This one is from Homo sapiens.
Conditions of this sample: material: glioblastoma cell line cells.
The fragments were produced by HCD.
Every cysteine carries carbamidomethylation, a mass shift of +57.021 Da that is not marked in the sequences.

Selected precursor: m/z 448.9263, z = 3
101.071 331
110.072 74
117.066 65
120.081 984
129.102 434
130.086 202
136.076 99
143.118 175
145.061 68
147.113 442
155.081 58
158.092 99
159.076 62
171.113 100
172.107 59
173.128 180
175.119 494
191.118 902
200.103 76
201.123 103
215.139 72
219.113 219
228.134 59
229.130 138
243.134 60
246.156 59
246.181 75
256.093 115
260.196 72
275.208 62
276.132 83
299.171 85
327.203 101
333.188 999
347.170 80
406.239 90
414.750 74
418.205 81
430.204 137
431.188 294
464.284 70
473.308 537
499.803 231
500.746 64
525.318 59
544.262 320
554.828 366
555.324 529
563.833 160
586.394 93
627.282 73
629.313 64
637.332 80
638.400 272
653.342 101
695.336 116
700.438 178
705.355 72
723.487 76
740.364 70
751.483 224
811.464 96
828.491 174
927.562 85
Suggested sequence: AFQAVQNLPTKK
Confidence in the match: 0.99
Other contenders: -
PTMs: none; Elemental formula: C61H101N17O17; Calculated monoisotopic mass: 1343.7561 Da; Precursor error: +0.7 ppm; Species: Homo sapiens
Peak annotations: imm F = 120.081 | a2+ = 191.118 | y4+ = 473.308 | y10-NH3++ = 555.324 | y1+ = 147.113 | y1-H2O+ = 129.102 | y10-H2O++ = 554.828 | imm Q = 101.071 | y9++ = 499.803 | b2+ = 219.113 | y1-NH3+ = 130.086 | y6+ = 700.438 | int(AV-CO) = 143.118 | y7+ = 828.491 | y10++ = 563.833 | int(PTK) = 327.203 | int(AV) = 171.113 | y7-NH3+ = 811.464 | y5+ = 586.394 | y7-NH3++ = 406.239 | y8+ = 927.562 | int(QAV) = 299.171 | int(FQ) = 276.132 | b4+ = 418.205 | b3+ = 347.170 | int(QA) = 200.103 | y7++ = 414.750 | y8++ = 464.284 | y2+ = 275.208 | int(VQ) = 228.134 | int(QA-CO) = 172.107